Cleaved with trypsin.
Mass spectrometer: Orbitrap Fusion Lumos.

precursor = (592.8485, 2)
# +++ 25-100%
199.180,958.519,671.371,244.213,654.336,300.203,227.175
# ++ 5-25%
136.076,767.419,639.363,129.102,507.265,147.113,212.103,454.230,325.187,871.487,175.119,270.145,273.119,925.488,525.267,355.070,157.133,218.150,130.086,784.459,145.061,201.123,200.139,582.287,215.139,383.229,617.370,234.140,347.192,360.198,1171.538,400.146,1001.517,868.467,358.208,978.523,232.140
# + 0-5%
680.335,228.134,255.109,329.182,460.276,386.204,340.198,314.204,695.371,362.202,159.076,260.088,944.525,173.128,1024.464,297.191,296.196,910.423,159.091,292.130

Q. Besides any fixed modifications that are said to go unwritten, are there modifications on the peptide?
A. No reportable modification.

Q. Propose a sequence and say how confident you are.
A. LISSLPNIEAK - 0.99

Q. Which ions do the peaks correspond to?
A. 129.102 is y1-H2O | 130.086 is y1-NH3 | 147.113 is y1 | 199.180 is a2 | 200.139 is y2-H2O | 201.123 is y2-NH3 | 212.103 is internal PN | 218.150 is y2 | 227.175 is b2 | 228.134 is internal NI | 296.196 is b3-H2O | 314.204 is b3 | 325.187 is internal LPN | 329.182 is y3-H2O | 347.192 is y3 | 383.229 is b4-H2O | 454.230 is internal PNIE | 460.276 is y4 | 525.267 is internal PNIEA | 671.371 is y6 | 784.459 is y7 | 871.487 is y8 | 958.519 is y9

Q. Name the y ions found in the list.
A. y1, y2, y3, y4, y6, y7, y8 and y9.

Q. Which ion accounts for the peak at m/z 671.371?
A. The peak at m/z 671.371 is assigned to y6, which represents the last 6 residues (PNIEAK), charge 1+.